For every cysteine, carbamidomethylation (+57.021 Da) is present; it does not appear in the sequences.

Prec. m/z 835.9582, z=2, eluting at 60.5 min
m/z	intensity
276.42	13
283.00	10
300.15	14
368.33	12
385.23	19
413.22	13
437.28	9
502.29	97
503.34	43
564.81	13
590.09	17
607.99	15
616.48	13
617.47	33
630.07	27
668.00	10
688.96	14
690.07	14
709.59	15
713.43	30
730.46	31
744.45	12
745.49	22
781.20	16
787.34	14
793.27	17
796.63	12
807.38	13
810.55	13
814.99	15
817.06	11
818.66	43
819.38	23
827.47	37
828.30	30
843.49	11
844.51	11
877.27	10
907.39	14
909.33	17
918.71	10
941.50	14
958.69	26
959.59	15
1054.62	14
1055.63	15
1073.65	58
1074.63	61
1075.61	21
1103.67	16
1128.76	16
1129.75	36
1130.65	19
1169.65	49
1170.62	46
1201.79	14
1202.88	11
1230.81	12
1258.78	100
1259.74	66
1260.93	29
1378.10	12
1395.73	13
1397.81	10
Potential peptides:
1. GQNIGKDEVIDILTR (very strong, 99%)
PTMs: none
Molecular formula: C71H123N21O25
Precursor error: +1.2 ppm
Bond coverage: 9 of 14
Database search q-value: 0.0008
Neutral mass: 1669.902 Da
Termini: one end was not made by the enzyme
Stretches of unproven order: G1-N3, E8-V9, T14-R15
Peak identities: 1258.78 is y11 | 502.29 is y4 | 1259.74 is y11 isotope | 1073.65 is y9 | 1169.65 is b11 | 503.34 is y4 isotope | 617.47 is y5 | 730.46 is y6 | 713.43 is b7 | 630.07 is y11++ | 958.69 is y8 | 385.23 is a4 | 959.59 is y8 isotope | 1055.63 is y9-H2O | 941.50 is b9 | 1054.62 is b10 | 300.15 is b3 | 1201.79 is y10 | 413.22 is b4 | 1395.73 is b13 | 1202.88 is y10 isotope

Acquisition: Sample species: Cutibacterium granulosum DSM 20700. Proteolytic enzyme: trypsin. MS/MS on Orbitrap Fusion Lumos, fragmentation by CID. Fragment m/z values are accurate only to about 0.5.